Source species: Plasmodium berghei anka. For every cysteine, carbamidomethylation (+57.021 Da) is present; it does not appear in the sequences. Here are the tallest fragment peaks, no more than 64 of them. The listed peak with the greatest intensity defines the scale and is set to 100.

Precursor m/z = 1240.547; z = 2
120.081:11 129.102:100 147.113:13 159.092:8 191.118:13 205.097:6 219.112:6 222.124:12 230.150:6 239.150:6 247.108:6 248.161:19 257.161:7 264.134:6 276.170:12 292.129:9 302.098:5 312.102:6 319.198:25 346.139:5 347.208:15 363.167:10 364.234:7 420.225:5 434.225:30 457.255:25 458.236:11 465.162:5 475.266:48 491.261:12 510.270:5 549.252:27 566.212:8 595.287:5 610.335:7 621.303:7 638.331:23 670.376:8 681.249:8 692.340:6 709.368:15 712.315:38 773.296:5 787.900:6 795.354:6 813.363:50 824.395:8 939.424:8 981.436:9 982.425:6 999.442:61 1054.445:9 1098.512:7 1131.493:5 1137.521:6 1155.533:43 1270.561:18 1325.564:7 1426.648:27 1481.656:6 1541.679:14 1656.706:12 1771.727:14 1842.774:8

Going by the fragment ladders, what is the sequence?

Precursor m/z = 1240.547, charge = 2+, neutral mass = 2479.079 Da.

y ions in order from the C-terminus, measured from water plus a proton (19.018):
y1 147.113: +128.095 = K
y2 248.161: +101.048 = T
y3 319.198: +71.037 = A
y4 434.225: +115.027 = D
y5 549.252: +115.027 = D
y6 712.315: +163.063 = Y
y7 813.363: +101.048 = T
y8 999.442: +186.079 = W
y9 1098.512: +99.070 = V
y10 1155.533: +57.021 = G
y11 1270.561: +115.028 = D
y ion 1426.648: +156.087 = a gap that could be R, or G + V
y ion 1541.679: +115.031 = maybe D
y ion 1656.706: +115.027 = D
y ion 1771.727: +115.021 = maybe D
y ion 1842.774: +71.047 = A
What is left from the last y ion to MH+: 637.31 = a gap, not read here

For the b series, read from the N-terminus and start from a proton (1.007):
b2 219.112: +218.105 = a gap that could be A + F
b3 347.208: +128.096 = K
b4 475.266: +128.058 = Q
b5 638.331: +163.065 = Y
b6 709.368: +71.037 = A
b7 824.395: +115.027 = maybe D
b8 939.424: +115.029 = D
b9 1054.445: +115.021 = maybe D
b ion 1325.564: +271.119 = a gap that could be D + R
b ion 1481.656: +156.092 = a gap that could be R, or G + V

Partial sequence: <gap 218.105>KQYA<gap 115.027>D<gap 115.021><gap 156.087>DGVWTYDDATK.

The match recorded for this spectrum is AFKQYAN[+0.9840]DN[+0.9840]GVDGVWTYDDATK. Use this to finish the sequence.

AF weighs 218.106, for the gap of 218.105.
N[+0.9840] weighs 115.027, for the gap of 115.027.
N[+0.9840] weighs 115.027, for the gap of 115.021.
GV weighs 156.090, for the gap of 156.087.
Peptide mass: 2479.082 Da (calculated).

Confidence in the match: very strong
Peak assignments:
120.081 → immonium F
129.102 → y1-18
147.113 → y1
159.092 → immonium W
191.118 → a2
219.112 → b2
230.150 → y2-18
248.161 → y2
257.161 → internal-KQ
264.134 → internal-QY-28
276.170 → internal-FK
292.129 → internal-QY
302.098 → internal-AN[+0.9840]D
319.198 → y3
347.208 → b3
363.167 → internal-QYA
420.225 → internal-KQY
434.225 → y4
457.255 → b4-18
458.236 → b4-17
465.162 → internal-YAN[+0.9840]D
475.266 → b4
491.261 → internal-KQYA
549.252 → y5
610.335 → a5
621.303 → b5-17
638.331 → b5
692.340 → b6-17
709.368 → b6
712.315 → y6
795.354 → y7-18
813.363 → y7
824.395 → b7
939.424 → b8
981.436 → y8-18
982.425 → y8-17
999.442 → y8
1054.445 → b9
1098.512 → y9
1131.493 → y20^2+
1137.521 → y10-18
1155.533 → y10
1270.561 → y11
1325.564 → b12
1426.648 → y13
1481.656 → b14
1541.679 → y14
1656.706 → y15
1771.727 → y16
1842.774 → y17